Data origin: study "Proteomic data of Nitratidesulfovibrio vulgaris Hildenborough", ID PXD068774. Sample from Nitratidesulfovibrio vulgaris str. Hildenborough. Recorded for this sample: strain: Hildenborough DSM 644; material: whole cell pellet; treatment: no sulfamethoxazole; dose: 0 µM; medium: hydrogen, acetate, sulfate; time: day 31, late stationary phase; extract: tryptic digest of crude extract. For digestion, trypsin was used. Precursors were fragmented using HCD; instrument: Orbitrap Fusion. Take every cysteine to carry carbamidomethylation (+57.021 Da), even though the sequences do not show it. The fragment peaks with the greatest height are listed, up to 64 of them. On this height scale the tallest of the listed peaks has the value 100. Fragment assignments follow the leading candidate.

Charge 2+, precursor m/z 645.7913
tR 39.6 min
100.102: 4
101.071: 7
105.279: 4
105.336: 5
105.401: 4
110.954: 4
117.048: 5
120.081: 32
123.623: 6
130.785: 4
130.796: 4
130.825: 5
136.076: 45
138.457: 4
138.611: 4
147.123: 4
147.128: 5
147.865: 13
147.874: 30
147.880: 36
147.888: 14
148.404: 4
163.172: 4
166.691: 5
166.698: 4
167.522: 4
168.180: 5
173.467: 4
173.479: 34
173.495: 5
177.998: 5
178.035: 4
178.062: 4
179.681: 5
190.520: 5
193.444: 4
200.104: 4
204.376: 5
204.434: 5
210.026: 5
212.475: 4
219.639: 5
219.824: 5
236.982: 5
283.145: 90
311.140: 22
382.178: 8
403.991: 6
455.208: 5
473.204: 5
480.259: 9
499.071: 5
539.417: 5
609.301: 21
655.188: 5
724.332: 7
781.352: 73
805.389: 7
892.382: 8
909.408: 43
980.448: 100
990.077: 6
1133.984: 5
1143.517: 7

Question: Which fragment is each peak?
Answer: y4 (480.259) | y5 +E (609.301) | y6 +D (724.332) | y7 +G (781.352) | y8 +Q (909.408) | y8++ (455.208) | y9 +A (980.448) | y10 +Y (1143.517) | b2 +FY (311.140) | b3 +A (382.178) | y8-NH3 (892.382) | a2 (283.145) | internal AQ (200.104) | imm(Q) (101.071) | imm(F) (120.081) | imm(Y) (136.076)

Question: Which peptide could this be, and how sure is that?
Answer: FYAQGDEAYAR (prob. 0.99)

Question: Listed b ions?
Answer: b2 and b3.

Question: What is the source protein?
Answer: YhcH/YjgK/YiaL family protein (DVU_2308, Q729P2), residues 102 to 112.